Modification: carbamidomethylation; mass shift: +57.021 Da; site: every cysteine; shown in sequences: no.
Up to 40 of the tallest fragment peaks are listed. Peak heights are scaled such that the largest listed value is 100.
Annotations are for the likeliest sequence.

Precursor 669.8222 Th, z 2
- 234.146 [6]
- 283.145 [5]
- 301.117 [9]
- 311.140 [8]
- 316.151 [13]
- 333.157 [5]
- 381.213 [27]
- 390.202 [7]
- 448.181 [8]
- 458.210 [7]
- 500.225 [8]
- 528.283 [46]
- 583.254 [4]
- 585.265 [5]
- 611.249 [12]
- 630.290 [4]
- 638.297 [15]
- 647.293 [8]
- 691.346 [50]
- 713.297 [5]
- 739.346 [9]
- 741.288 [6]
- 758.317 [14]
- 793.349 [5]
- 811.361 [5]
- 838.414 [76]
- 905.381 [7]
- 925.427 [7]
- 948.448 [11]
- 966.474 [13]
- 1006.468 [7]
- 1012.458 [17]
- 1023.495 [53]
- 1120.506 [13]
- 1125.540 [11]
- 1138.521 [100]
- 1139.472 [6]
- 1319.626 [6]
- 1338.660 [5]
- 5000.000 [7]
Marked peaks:
1138.52 y9
838.41 y6
1023.50 y8
691.35 y5
528.28 y4
381.21 y3
1120.51 y9-H2O
966.47 y7
316.15 b3
301.12 int DGQ
448.18 int DGQF
311.14 int FY
458.21 int FYF
1006.47 y8-NH3
234.15 y2
793.35 b7-H2O
811.36 b7
283.15 int FY-CO
333.16 int GQF
630.29 b6-H2O
Possible peptides:
* SLDGQFYFFSK - 99%
Formula: C65H87N13O18; Calculated mass: 1337.6292 Da; Cleavages seen: 8 of 10; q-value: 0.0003; Precursor neutral mass: 1337.630 Da; Stretches of unproven order: S1-L2, S10-K11
Looks chimeric with: LVLSWTPSFCK, 2+, precursor 669.35. Ions: y5 638.30, y6 739.35, y7 925.43, y8 1012.46, y9 1125.54

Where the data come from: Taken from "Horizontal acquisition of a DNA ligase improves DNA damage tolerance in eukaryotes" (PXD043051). Species sampled: Adineta vaga. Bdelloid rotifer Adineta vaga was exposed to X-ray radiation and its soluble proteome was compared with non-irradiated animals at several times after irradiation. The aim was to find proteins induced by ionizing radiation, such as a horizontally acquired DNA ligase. Experimental condition: material: whole animal soluble protein extract. The protease used was trypsin. Spectra from timsTOF Pro.